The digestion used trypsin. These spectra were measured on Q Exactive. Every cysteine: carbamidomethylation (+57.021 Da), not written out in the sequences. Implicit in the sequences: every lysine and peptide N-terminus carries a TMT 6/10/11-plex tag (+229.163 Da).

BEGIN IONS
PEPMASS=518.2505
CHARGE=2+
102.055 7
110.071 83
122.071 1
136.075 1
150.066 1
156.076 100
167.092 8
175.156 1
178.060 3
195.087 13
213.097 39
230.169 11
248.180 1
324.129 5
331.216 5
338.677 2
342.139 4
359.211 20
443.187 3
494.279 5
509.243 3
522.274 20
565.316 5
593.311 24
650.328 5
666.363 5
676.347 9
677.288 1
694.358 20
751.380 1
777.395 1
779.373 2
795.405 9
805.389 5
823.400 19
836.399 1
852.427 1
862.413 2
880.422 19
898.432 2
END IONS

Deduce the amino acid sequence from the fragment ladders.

Neutral mass 1034.486 Da (precursor m/z 518.2505, 2+).

The y-ion series, read from the C-terminus, with a start of 19.018 (water plus a proton):
y1 156.076: +137.058 = H
y2 213.097: +57.021 = G
y3 342.139: +129.042 = E
y4 443.187: +101.048 = T
y6 677.288: +234.101 = a gap (could be A + Y, or F + S, or H + P, in either order)
Difference between MH+ and the last y ion: 358.21 = E with the terminal +229.16

b ions: N-terminus first, starting mass one proton (1.007):
b1 359.211: +358.204 = E with the terminal +229.16
b2 522.274: +163.063 = Y
b3 593.311: +71.037 = A
b4 694.358: +101.047 = T
b5 823.400: +129.042 = E
b6 880.422: +57.022 = G
Gap from the last b ion to MH+ - H2O: 137.06 = H

The peptide matched here is EYATEGH; its mass is calculated as 1034.487 Da.

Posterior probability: 0.99
Fragment annotation: y1 (156.076); Imm-H (110.071); y2 (213.097); b3 (593.311); b1 (359.211); b4 (694.358); b2 (522.274); b5 (823.400); b6 (880.422); y2-H2O (195.087); whole tag (230.169); a5 (795.405); b4-H2O (676.347); Imm-E (102.055); a3 (565.316); a4 (666.363); a1 (331.216); y3-H2O (324.129); b5-H2O (805.389); a2 (494.279); y3 (342.139); prec-H2O++ (509.243); y4 (443.187); b6-H2O (862.413); a6 (852.427); Imm-Y (136.075); y6 (677.288)